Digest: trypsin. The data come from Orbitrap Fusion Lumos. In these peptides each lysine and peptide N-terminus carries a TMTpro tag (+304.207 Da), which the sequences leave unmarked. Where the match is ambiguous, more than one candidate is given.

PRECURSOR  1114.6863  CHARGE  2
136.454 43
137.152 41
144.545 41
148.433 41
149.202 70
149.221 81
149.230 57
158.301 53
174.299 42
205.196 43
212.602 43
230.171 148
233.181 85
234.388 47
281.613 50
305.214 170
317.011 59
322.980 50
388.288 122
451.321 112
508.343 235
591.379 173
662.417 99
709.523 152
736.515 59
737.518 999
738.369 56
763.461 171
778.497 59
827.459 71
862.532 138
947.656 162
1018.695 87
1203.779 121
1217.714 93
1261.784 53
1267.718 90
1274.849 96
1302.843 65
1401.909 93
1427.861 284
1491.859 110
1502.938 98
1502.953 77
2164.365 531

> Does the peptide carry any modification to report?
Yes, record oxidation on M11.

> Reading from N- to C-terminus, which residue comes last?
That is lysine (K).

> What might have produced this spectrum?
* KPIAGQVVTAM(+15.99)GK: 0.99

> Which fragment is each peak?
y1: 451.321
y2: 508.343
y5: 827.459
y12: 1491.859
b1: 737.518
b3: 947.656
b4: 1018.695
b6: 1203.779
b7: 1302.843
b8: 1401.909
b9: 1502.953
y3-CH4SO: 591.379
y4-CH4SO: 662.417
y5-CH4SO: 763.461
y6-CH4SO: 862.532
y10-CH4SO: 1217.714
y12-CH4SO: 1427.861
b10-H2O 2+: 778.497
a1: 709.523
a7: 1274.849
tag ion: 305.214

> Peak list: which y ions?
y1, y2, y5 and y12.

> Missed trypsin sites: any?
Missed cleavages: none.